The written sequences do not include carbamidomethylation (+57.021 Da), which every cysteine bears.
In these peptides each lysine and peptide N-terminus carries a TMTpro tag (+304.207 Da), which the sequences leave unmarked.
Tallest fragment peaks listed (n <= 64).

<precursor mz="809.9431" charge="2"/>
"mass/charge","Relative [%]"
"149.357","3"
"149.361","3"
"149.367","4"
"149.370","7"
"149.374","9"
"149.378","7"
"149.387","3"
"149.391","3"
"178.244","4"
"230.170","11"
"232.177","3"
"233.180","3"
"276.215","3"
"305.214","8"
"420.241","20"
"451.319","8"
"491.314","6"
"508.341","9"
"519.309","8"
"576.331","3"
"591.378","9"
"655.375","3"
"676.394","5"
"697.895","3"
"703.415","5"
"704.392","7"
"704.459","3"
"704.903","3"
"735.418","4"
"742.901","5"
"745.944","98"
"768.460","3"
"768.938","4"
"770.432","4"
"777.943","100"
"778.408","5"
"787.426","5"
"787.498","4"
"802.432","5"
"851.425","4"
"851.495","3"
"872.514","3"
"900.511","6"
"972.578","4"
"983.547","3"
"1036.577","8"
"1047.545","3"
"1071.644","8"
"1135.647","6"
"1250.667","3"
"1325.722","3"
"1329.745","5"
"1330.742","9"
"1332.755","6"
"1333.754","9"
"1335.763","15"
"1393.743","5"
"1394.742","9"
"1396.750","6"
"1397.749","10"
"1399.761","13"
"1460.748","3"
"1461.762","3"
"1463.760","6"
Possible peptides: {"DVGQM(ox)LM(ox)GK": "good, 90%"}
Modifications: oxidation on M5 and oxidation on M7; Mass error: +0.1 ppm; Matched intensity: 41%; Bonds covered: 8 of 8; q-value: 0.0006; Protein: DNA repair protein SWI5 homolog (SWI5, Q1ZZU3); Protein positions: 205-213; Neutral mass: 1617.872 Da; Order not fixed by the main ion series: none
Peak labels:
* 305.214 = whole tag
* 420.241 = b1
* 451.319 = y1
* 491.314 = a2
* 508.341 = y2
* 519.309 = b2
* 576.331 = b3
* 591.378 = y3-CH4SO
* 655.375 = y3
* 676.394 = a4
* 704.392 = b4
* 704.459 = y4-CH4SO
* 768.460 = y4
* 777.943 = parent-CH4SO++
* 787.426 = b5-CH4SO
* 851.425 = b5
* 851.495 = y5-CH4SO
* 900.511 = b6-CH4SO
* 1036.577 = y7-CH4SO
* 1047.545 = b7-CH4SO
* 1135.647 = y8-CH4SO

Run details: Sample organism: Homo sapiens. Recorded for this sample: strain: GSC456; material: glioblastoma stem cells; health: glioblastoma; fraction: 04. The digesting enzyme was trypsin. Instrument and fragmentation method: Orbitrap Fusion Lumos, HCD.